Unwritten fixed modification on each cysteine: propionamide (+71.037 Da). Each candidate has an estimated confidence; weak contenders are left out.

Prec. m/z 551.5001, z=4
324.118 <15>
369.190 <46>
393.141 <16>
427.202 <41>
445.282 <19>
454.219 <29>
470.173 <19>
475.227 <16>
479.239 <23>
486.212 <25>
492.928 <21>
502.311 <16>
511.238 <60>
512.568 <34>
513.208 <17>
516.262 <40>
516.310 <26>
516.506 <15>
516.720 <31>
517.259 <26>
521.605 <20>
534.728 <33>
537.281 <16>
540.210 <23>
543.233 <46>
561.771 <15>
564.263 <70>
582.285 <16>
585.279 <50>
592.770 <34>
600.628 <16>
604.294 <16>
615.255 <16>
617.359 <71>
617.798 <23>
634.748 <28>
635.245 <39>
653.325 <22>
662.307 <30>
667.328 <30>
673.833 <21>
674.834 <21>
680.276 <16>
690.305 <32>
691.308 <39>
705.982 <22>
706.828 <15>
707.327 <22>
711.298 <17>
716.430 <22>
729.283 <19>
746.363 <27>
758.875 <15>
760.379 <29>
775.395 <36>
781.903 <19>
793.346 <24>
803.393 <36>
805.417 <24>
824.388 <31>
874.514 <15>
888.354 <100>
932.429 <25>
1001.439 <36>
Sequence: EPDCFKDIVNM(+15.99)LM(+15.99)HHDR
Match confidence: secure
Could also be: n/a
Mods: oxidation on M11 and oxidation on M13
Molecular formula: C92H143N27O30S3
Precursor mass error: +2.6 ppm
Explained intensity: 33%
Cleavages seen: 8 of 16
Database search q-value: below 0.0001
Organism: Homo sapiens
Measured neutral mass: 2201.971 Da
Explained peaks: 324.118: b3-H2O | 427.202: y3 | 486.212: y7++ | 511.238: y8-CH4SO++ | 534.728: y8-NH3++ | 543.233: y8++ | 564.263: y4 | 592.770: y9++ | 690.305: b11++ | 706.828: y11++ | 707.327: y11++ 13C | 711.298: y5 | 760.379: y6-CH4SO | 824.388: y6 | 888.354: b7-H2O | 1001.439: b8-H2O

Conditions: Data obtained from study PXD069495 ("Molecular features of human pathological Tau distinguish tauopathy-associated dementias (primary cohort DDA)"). Source organism: Homo sapiens. Recorded for this sample: material: cerebral cortex; clinical group: chronic traumatic encephalopathy; extract: sarkosyl-insoluble fraction. Protease used: trypsin. Instrument used: timsTOF Pro.